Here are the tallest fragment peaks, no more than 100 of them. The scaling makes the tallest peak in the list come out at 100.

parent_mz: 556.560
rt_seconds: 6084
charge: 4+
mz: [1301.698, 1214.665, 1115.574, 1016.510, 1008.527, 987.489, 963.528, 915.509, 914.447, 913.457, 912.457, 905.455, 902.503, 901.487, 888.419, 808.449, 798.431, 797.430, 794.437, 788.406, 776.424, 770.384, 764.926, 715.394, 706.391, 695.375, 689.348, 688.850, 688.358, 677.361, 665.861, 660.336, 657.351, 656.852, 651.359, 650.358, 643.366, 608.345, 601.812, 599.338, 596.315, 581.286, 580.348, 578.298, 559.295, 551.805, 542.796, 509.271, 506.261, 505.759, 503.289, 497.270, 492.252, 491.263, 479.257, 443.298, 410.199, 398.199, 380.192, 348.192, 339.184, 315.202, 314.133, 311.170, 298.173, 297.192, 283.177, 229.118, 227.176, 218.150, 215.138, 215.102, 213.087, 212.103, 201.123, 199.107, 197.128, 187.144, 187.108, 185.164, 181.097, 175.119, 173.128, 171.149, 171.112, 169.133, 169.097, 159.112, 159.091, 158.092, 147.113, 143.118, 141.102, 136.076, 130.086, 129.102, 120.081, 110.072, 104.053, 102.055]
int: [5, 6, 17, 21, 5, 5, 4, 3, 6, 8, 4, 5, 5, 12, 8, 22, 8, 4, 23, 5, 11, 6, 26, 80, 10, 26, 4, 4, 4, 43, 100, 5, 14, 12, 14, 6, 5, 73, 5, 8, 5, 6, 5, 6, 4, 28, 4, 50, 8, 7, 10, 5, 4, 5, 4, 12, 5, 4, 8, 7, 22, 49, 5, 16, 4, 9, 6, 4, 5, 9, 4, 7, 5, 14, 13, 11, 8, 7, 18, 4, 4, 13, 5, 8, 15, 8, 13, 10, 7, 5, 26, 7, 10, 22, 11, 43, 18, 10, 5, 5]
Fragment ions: {"y11++": 665.861, "y12++": 715.394, "b6": 608.345, "b5": 509.271, "y3": 315.202, "b7-H2O": 677.361, "y1-H2O": 129.102, "y9++": 551.805, "y1": 147.113, "b7": 695.375, "y13++": 764.926, "b8": 794.437, "y14++": 808.449, "internal VS": 187.108, "internal PNV": 311.170, "y11-NH3++": 657.351, "internal PN": 212.103, "internal PA": 169.097, "y2-NH3": 201.123, "y4": 443.298, "y11-H2O++": 656.852, "b8-H2O": 776.424, "y1-NH3": 130.086, "internal VS-CO": 159.112, "y12-H2O++": 706.391, "internal PA-CO": 141.102, "y3-H2O": 297.192, "y2": 218.150, "a2": 169.133, "b2": 197.128, "y10-H2O++": 599.338, "internal VD": 215.102, "internal LT-CO": 187.144, "b10": 1008.527, "Imm-E": 102.055, "b5-H2O": 491.263, "a6": 580.348, "internal PNVSV": 497.270, "internal DL": 229.118, "b3": 298.173, "internal LT": 215.138, "y17++": 963.528, "y9-H2O++": 542.796}
Best hit: VPTPNVSVVDLTC(cam)RLEKPAK
Probability: 85%
Not ruled out: PVTPNVSVVDLTC(cam)RLEKPAK (confidence 10%)
The order of two neighbouring residues is in doubt.
Calculated monoisotopic mass: 2222.2093 Da; Cleavages seen: 13 of 19; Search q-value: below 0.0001; Residues the ladder does not order: V1-P2, P4-N5, T12-E16
Likely co-fragmented peptide: TPDFFGSALR (2+, m/z 555.78): y1 175.119, b2 199.107, b3 314.133, y5 503.289, y6 650.358, y7 797.430, y8 912.457

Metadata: The origin of the sample is Mus musculus. Recorded for this sample: genotype: wild type; material: spleen; extract: integral membrane fraction (carbonate-extracted); time: adult. Protease used: trypsin.